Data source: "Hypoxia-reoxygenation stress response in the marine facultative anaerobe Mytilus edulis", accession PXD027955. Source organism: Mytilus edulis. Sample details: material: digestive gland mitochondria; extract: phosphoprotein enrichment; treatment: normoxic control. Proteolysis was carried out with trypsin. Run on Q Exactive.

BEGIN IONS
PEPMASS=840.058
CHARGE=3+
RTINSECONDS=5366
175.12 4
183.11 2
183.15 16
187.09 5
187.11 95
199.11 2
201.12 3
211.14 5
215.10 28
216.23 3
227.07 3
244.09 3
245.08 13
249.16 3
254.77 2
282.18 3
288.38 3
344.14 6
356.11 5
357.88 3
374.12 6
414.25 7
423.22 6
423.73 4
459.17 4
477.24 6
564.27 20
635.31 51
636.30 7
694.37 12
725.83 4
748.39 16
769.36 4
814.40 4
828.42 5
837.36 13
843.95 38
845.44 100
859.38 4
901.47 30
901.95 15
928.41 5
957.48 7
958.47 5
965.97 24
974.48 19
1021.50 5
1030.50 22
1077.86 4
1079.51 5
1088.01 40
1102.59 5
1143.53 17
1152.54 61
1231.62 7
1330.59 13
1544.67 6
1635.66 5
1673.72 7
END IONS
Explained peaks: 175.12 y1, 183.15 int PI-CO, 187.09 y3-NH3 2+, 187.11 a2, 211.14 int PI, 215.10 b2, 227.07 int ED-H2O, 245.08 int ED, 282.18 int PIA, 344.14 b3, 356.11 int EDE-H2O, 374.12 int EDE, 414.25 int REK, 423.22 y8 2+, 459.17 b4, 477.24 y4, 564.27 y5, 635.31 y6, 694.37 y12 2+, 748.39 y7, 828.42 y8-NH3, 837.36 b13 2+, 843.95 y14 2+, 845.44 y8, 901.47 y15 2+, 965.97 y16 2+, 974.48 y9, 1021.50 y17-H2O 2+, 1030.50 y17 2+, 1079.51 y18-NH3 2+, 1088.01 y18 2+, 1102.59 y10, 1143.53 y19-H2O 2+, 1152.54 y19 2+, 1231.62 y11, 1544.67 b12, 1673.72 b13
Match: DVEDEEDWIREKEPIASSTNR [near certain, 99%]
Mods: none
Elemental formula: C105H164N30O42
Theoretical neutral mass: 2517.1619 Da
Source protein: SPTA (MEDL_68691, A0A8S3VPY6)
Residues: 832-852
Species: Mytilus edulis
Stretches of unproven order: D1-V2, W8-I9, S18-N20